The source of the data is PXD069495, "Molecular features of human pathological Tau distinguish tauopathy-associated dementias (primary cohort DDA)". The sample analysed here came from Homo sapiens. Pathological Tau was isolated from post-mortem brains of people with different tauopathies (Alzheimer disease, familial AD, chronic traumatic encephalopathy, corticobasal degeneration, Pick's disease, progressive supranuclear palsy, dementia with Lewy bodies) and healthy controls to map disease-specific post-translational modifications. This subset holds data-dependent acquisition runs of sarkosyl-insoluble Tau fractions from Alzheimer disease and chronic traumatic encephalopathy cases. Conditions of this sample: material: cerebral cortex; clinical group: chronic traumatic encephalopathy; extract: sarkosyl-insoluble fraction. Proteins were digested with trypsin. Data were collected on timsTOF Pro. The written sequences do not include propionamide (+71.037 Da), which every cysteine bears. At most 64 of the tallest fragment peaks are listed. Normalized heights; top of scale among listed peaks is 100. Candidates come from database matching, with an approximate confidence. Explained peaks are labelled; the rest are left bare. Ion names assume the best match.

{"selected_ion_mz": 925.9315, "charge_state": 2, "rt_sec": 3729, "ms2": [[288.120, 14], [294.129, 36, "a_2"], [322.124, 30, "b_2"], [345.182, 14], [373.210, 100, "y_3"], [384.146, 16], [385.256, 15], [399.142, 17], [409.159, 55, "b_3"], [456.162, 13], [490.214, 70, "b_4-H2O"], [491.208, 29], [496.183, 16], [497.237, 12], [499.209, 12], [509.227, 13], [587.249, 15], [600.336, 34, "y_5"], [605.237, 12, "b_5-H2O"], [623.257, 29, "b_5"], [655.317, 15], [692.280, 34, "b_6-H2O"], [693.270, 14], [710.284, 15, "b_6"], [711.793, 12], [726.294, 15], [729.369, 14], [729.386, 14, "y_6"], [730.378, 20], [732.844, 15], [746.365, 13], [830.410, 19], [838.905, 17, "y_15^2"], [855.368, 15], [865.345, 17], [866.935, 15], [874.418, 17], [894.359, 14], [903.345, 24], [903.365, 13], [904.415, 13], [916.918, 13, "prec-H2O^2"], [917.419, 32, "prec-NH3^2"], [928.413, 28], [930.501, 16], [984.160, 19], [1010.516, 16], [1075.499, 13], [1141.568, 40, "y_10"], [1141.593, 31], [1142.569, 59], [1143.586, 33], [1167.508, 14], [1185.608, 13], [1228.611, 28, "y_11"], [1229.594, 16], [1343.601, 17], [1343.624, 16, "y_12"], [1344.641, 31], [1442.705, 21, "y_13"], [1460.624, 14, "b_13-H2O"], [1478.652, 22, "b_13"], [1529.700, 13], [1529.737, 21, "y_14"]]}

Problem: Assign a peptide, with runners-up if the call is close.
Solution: CFSVDSPDSLENIPEK
Chance of being right: 0.99
Not ruled out: -

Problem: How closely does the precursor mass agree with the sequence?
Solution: The mass error is +4.3 ppm, as the calculated m/z is 925.9275.

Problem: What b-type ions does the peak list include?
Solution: b2, b3, b5, b6 and b13.

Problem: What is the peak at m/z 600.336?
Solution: mz=600.336; ion=y_5; description=the last 5 residues (NIPEK), charge 1+